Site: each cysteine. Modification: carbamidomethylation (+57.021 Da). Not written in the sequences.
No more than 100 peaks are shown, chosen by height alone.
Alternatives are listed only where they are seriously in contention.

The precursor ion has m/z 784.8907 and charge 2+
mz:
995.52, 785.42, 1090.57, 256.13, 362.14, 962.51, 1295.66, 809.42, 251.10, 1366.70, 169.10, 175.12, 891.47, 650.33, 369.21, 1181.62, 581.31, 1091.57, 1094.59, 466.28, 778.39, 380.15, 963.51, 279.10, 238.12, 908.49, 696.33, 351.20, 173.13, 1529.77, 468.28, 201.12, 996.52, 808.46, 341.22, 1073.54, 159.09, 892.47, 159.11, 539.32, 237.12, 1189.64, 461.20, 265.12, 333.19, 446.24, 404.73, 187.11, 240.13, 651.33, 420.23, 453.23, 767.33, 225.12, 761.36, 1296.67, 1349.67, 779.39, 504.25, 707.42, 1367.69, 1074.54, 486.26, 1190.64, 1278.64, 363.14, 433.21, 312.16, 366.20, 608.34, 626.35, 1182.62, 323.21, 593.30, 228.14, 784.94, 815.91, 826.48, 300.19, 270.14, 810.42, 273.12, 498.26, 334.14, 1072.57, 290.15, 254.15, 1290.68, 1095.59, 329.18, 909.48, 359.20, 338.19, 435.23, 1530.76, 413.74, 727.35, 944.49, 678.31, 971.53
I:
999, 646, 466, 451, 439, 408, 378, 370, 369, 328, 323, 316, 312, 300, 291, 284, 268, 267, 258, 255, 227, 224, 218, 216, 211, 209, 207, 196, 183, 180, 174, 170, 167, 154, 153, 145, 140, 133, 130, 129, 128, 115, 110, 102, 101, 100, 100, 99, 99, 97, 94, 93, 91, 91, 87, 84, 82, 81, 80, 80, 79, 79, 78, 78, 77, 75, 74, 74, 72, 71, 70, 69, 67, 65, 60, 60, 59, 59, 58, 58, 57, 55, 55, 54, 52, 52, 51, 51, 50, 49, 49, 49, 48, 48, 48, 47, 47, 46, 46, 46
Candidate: DYTVQALQGFGVDR, 99%
Modifications: none | Precursor error: +2.4 ppm | Backbone bonds with an ion: 11 of 13 | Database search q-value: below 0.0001 | Organism: Bombyx mori | Order taken from the database: D1-Y2, G11-V12
Peak labels:
  175.12 y(1)
  251.10 a(2)
  273.12 y(2)-NH3
  279.10 b(2)
  290.15 y(2)
  329.18 int TVQ
  362.14 b(3)-H2O
  363.14 b(3)-H2O isotope
  380.15 b(3)
  446.24 y(4)
  461.20 b(4)-H2O
  593.30 y(5)
  650.33 y(6)
  651.33 y(6) isotope
  678.31 b(6)
  761.36 y(7)-NH3
  778.39 y(7)
  779.39 y(7) isotope
  891.47 y(8)
  892.47 y(8) isotope
  962.51 y(9)
  963.51 y(9) isotope
  1072.57 y(10)-H2O
  1073.54 y(10)-NH3
  1074.54 y(10)-NH3 isotope
  1090.57 y(10)
  1091.57 y(10) isotope
  1189.64 y(11)
  1190.64 y(11) isotope
  1290.68 y(12)

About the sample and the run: The biological material was derived from Bombyx mori. The sample: material: whole animal; time: pupa, day 3 post-pupation; stage: pupa. Digestion: trypsin. The instrument in this experiment was Orbitrap Exploris 480; ions were fragmented by HCD.